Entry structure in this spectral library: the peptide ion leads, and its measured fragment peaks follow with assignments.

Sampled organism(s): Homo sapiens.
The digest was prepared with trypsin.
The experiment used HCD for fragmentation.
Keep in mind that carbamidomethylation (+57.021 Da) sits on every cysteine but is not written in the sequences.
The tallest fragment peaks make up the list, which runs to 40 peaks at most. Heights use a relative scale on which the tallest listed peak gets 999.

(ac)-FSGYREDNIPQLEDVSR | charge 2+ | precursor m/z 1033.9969
* 110.07 / 224
* 136.08 / 452 (immonium Y)
* 175.12 / 351 (y1)
* 209.10 / 124
* 226.12 / 98 (internal PQ)
* 249.16 / 553
* 277.16 / 265
* 278.11 / 164
* 341.15 / 185
* 361.22 / 959 (y3)
* 391.20 / 151
* 476.25 / 249 (y4)
* 548.27 / 139
* 583.27 / 178
* 605.29 / 109 (y5)
* 653.31 / 92 (b5)
* 702.36 / 558
* 752.36 / 135
* 839.39 / 199
* 897.38 / 999 (b7)
* 910.43 / 210
* 943.49 / 853 (y8)
* 989.44 / 63
* 995.51 / 149
* 1011.42 / 130 (b8)
* 1015.97 / 94
* 1024.99 / 495 (precursor-H2O++)
* 1056.57 / 99 (y9)
* 1096.52 / 299 (a9)
* 1124.51 / 410 (b9)
* 1127.01 / 166
* 1170.62 / 852 (y10)
* 1285.65 / 121 (y11)
* 1349.62 / 92 (b11)
* 1353.63 / 143
* 1354.11 / 251
* 1354.63 / 186
* 1414.66 / 63
* 1591.75 / 140 (b13)
* 1706.78 / 693 (b14)
Match confidence: 0.99

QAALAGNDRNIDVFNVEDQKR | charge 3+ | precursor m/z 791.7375
* 120.08 / 474 (immonium F)
* 127.09 / 657
* 129.10 / 145
* 154.10 / 130
* 155.08 / 354
* 172.11 / 345 (a2)
* 175.12 / 999 (y1)
* 182.09 / 367 (b2-H2O)
* 200.10 / 725 (b2)
* 215.11 / 467
* 254.11 / 384 (b3-NH3)
* 271.14 / 794 (b3)
* 285.16 / 333
* 301.19 / 387
* 339.20 / 374
* 367.20 / 472 (b4-NH3)
* 398.24 / 166
* 431.27 / 513 (y3)
* 515.33 / 154
* 546.30 / 149 (y4)
* 675.34 / 487 (y5)
* 721.41 / 139
* 757.46 / 471
* 774.41 / 298 (y6)
* 786.36 / 157
* 827.40 / 638
* 858.38 / 133
* 888.46 / 502 (y7)
* 960.48 / 137
* 995.49 / 455 (y17++)
* 1035.52 / 414 (y8)
* 1036.54 / 264
* 1052.02 / 355
* 1069.53 / 294
* 1072.50 / 135
* 1087.55 / 446 (y19++)
* 1134.59 / 290 (y9)
* 1222.60 / 159
* 1315.66 / 130
* 1367.75 / 388
Match confidence: 0.99

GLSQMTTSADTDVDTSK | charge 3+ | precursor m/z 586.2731
* 130.09 / 69 (y1-NH3)
* 143.12 / 999 (a2)
* 171.08 / 58 (internal TS-H2O)
* 171.11 / 342 (b2)
* 175.11 / 57 (internal TT-CO)
* 181.06 / 109
* 189.09 / 58 (internal TS)
* 199.07 / 80
* 203.10 / 56 (internal TT)
* 205.10 / 57 (internal MT-CO)
* 216.10 / 725 (internal SQ)
* 233.10 / 63 (internal MT)
* 234.15 / 79 (y2)
* 258.15 / 68 (b3)
* 335.19 / 170 (y3)
* 347.14 / 77 (internal SQM)
* 431.69 / 201 (y8-H2O++)
* 450.22 / 196 (y4)
* 467.21 / 114 (y9-H2O++)
* 496.19 / 61
* 510.73 / 87 (y10-H2O++)
* 549.29 / 247 (y5)
* 561.25 / 106 (y11-H2O++)
* 580.76 / 59
* 593.76 / 78
* 602.77 / 102
* 664.32 / 129 (y6)
* 732.32 / 63
* 747.36 / 78 (y7-H2O)
* 765.36 / 116 (y7)
* 775.84 / 66
* 776.34 / 82
* 862.38 / 672 (y8-H2O)
* 880.40 / 142 (y8)
* 933.42 / 341 (y9-H2O)
* 951.43 / 69 (y9)
* 1020.45 / 448 (y10-H2O)
* 1121.50 / 252 (y11-H2O)
* 1204.55 / 124
* 1222.54 / 123 (y12-H2O)
Match confidence: 0.99